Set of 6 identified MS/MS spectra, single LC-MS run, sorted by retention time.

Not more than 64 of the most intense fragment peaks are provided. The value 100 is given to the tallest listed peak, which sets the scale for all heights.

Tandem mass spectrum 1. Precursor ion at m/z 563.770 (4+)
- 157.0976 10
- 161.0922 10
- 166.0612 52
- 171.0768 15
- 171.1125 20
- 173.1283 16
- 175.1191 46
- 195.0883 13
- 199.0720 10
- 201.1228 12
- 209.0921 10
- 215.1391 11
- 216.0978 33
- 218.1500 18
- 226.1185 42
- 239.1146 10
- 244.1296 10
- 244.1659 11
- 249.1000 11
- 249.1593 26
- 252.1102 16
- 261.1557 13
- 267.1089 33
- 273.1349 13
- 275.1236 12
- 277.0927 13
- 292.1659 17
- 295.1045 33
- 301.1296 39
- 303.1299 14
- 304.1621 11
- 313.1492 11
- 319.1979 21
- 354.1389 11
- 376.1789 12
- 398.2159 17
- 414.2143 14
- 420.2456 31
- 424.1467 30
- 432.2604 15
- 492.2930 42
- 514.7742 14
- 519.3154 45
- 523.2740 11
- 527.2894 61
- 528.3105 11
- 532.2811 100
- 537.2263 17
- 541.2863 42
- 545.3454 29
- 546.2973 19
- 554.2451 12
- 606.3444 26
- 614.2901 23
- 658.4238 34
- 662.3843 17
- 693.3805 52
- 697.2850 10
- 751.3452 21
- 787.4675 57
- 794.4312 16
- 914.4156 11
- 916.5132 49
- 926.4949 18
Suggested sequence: TNSPQPTSLTSDNDTSSVTTAK, 0.90
Molecular formula: C90H150N26O41
Explained intensity: 19%
Peak labels:
218.1500,y2
319.1979,y3
420.2456,y4
519.3154,y5
606.3444,y6
693.3805,y7
794.4312,y8
216.0978,b2
303.1299,b3
201.1228,y2-NH3
199.0720,b2-NH3
Probable co-eluting peptide: YKLTGVIYHHGVSSDGGHYTADVYHSEHNK (6+, m/z 562.77): y2 261.1557, b2 292.1659, y3 398.2159, y5 614.2901, b6 662.3843, y6 751.3452, y7 914.4156

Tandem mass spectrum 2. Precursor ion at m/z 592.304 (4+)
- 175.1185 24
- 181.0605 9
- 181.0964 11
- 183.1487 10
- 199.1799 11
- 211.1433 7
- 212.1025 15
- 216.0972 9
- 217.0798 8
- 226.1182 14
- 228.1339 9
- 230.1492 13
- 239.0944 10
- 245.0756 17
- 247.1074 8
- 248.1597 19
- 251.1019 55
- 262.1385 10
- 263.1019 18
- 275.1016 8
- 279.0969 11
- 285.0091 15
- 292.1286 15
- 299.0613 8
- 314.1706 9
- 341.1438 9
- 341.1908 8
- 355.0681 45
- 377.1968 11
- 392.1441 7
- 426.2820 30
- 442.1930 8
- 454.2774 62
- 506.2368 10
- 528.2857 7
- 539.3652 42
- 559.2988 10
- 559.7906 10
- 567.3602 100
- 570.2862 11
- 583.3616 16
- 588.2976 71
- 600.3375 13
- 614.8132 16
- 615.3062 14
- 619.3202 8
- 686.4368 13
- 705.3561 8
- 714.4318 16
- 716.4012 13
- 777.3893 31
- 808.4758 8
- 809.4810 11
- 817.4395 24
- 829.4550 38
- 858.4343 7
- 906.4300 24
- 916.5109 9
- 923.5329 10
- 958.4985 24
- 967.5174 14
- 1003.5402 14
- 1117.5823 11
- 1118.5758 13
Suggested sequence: RPSLLFDEYQNSVTKPNETK, 0.99
Molecular formula: C104H164N28O35
Explained intensity: 56%
Peak labels:
248.1597,y2
588.2976,y5
817.4395,y7
916.5109,y8
1003.5402,y9
1117.5823,y10
559.2988,y10(2+)
341.1908,b3
454.2774,b4
567.3602,b5
714.4318,b6
829.4550,b7
958.4985,b8
230.1492,y2-H2O
570.2862,y5-H2O
614.8132,y11-NH3(2+)
426.2820,a4
539.3652,a5
686.4368,a6
212.1025,internal-PN
217.0798,internal-DE-CO
245.0756,internal-DE
263.1019,internal-FD
292.1286,internal-YQ
341.1438,internal-PNE
392.1441,internal-FDE
442.1930,internal-PNET
1118.5758,y10 13C

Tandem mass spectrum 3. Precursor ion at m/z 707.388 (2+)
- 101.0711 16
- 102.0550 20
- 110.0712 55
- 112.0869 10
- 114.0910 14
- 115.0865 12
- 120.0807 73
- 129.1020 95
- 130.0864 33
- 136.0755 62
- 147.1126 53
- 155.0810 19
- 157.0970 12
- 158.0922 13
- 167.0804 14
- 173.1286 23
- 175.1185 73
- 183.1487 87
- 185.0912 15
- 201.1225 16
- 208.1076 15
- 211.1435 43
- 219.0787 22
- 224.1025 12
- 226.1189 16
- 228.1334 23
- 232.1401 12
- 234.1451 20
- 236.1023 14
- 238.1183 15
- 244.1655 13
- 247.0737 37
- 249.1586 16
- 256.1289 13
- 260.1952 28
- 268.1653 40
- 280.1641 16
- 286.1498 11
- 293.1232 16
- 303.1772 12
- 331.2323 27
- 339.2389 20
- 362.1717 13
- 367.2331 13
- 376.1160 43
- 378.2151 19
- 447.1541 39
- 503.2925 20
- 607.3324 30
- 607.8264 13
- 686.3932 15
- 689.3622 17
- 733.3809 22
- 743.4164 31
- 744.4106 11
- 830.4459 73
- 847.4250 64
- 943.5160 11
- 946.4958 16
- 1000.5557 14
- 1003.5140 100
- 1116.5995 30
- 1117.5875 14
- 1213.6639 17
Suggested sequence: ISPLGVNTESIQR, 0.99
Molecular formula: C60H104N18O21
Explained intensity: 31%
Peak labels:
175.1185,y1
303.1772,y2
503.2925,y4
733.3809,y6
847.4250,y7
946.4958,y8
1003.5140,y9
1116.5995,y10
607.3324,y11(2+)
201.1225,b2
158.0922,y1-NH3
286.1498,y2-NH3
280.1641,b3-H2O
173.1286,a2
268.1653,internal-PLG
367.2331,internal-PLGV
101.0711,imm Q
102.0550,imm E
112.0869,imm R-NH3

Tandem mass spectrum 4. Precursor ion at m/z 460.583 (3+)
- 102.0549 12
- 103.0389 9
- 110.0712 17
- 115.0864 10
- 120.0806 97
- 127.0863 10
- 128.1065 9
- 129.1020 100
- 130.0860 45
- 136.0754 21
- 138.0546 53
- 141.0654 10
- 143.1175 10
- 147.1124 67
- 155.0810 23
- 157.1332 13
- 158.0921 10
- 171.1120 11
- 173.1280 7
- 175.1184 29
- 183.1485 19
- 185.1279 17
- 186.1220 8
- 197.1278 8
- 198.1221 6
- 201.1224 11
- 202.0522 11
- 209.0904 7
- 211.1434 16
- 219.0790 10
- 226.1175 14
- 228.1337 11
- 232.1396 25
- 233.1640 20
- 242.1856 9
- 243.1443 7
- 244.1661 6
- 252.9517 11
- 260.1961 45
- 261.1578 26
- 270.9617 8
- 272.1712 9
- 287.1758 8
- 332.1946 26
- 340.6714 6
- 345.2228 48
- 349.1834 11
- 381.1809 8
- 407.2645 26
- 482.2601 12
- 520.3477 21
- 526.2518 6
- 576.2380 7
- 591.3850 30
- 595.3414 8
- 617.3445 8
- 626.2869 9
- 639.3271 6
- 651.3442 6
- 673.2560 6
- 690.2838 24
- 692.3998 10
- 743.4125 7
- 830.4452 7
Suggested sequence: AM[Oxidation]NKDNVALFLK, 0.99
Molecular formula: C61H102N16O18S
Explained intensity: 47%
Peak labels:
147.1124,y1
260.1961,y2
407.2645,y3
520.3477,y4
591.3850,y5
219.0790,b2
576.2380,b5
690.2838,b6
129.1020,y1-H2O
130.0860,y1-NH3
242.1856,y2-H2O
155.0810,b2-CH4SO
626.2869,b6-CH4SO
673.2560,b6-NH3
332.1946,internal-ALF
120.0806,imm F

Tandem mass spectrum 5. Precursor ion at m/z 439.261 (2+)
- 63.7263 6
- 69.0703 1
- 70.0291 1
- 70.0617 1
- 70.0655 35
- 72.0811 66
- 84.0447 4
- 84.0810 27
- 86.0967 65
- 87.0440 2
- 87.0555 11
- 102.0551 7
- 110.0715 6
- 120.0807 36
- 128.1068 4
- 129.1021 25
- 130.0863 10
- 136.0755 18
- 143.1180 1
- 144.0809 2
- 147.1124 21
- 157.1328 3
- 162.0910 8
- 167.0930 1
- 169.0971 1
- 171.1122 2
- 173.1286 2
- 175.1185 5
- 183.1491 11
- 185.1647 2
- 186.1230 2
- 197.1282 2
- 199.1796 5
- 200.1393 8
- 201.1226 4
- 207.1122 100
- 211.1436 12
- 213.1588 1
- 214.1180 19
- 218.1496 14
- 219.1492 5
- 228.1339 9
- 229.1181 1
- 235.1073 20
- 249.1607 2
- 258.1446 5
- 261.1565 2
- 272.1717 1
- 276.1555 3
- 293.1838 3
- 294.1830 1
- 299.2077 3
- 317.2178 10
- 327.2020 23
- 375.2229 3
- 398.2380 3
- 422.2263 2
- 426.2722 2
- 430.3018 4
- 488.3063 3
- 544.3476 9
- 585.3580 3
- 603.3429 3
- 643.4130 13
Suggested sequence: SFVNIVAK, 0.99
Molecular formula: C41H68N10O11
Explained intensity: 74%
Peak labels:
147.1124,y1
218.1496,y2
317.2178,y3
430.3018,y4
544.3476,y5
643.4130,y6
235.1073,b2
129.1021,y1-H2O
130.0863,y1-NH3
200.1393,y2-H2O
201.1226,y2-NH3
299.2077,y3-H2O
207.1122,a2
143.1180,internal-VA-CO
171.1122,internal-VA
185.1647,internal-IV-CO
186.1230,internal-VN-CO
213.1588,internal-IV
214.1180,internal-VN
228.1339,internal-NI
327.2020,internal-VNI
398.2380,internal-NIVA
426.2722,internal-VNIV
72.0811,imm V
84.0810,imm K-NH3
86.0967,imm L/I
87.0555,imm N
120.0807,imm F

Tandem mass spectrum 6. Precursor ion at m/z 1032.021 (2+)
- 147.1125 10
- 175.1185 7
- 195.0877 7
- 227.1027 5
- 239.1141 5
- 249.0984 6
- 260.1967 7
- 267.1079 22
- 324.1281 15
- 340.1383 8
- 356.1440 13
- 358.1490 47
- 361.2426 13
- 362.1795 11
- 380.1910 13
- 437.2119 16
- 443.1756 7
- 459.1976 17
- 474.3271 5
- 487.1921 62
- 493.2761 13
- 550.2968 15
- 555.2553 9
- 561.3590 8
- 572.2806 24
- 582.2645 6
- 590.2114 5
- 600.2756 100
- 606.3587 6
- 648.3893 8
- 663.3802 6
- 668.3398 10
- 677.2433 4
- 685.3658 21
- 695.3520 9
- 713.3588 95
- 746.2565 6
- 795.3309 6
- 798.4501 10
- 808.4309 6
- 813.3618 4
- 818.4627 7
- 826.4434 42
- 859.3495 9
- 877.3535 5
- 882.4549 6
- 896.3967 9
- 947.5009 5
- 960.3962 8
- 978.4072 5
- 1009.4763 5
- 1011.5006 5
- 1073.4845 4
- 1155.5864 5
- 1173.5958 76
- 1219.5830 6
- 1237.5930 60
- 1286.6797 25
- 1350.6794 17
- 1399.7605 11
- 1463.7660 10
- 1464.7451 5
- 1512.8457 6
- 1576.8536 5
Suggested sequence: YGHELIIPEESM[Oxidation]SSITLK, 0.99
Molecular formula: C91H147N21O31S
Explained intensity: 88%
Peak labels:
147.1125,y1
260.1967,y2
361.2426,y3
474.3271,y4
561.3590,y5
648.3893,y6
882.4549,y8
1011.5006,y9
1237.5930,y11
1350.6794,y12
1463.7660,y13
1576.8536,y14
358.1490,b3
487.1921,b4
600.2756,b5
713.3588,b6
826.4434,b7
818.4627,y8-CH4SO
947.5009,y9-CH4SO
1173.5958,y11-CH4SO
1219.5830,y11-H2O
1286.6797,y12-CH4SO
1399.7605,y13-CH4SO
1512.8457,y14-CH4SO
340.1383,b3-H2O
582.2645,b5-H2O
695.3520,b6-H2O
808.4309,b7-H2O
459.1976,a4
572.2806,a5
685.3658,a6
798.4501,a7
195.0877,internal-GH
227.1027,internal-PE
239.1141,internal-HE-CO
249.0984,internal-HE-H2O
267.1079,internal-HE
324.1281,internal-GHE
356.1440,internal-PEE
362.1795,internal-HEL-H2O
380.1910,internal-HEL
437.2119,internal-GHEL
443.1756,internal-PEES
493.2761,internal-HELI
590.2114,internal-PEESM[Oxidation]
677.2433,internal-PEESM[Oxidation]S

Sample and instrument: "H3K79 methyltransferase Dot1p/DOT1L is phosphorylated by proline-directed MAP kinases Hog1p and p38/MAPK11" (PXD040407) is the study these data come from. Organism(s): Saccharomyces cerevisiae. Conditions of this sample: material: purified Dot1p protein (gel band). Enzyme: trypsin. MS instrument: Q Exactive HF.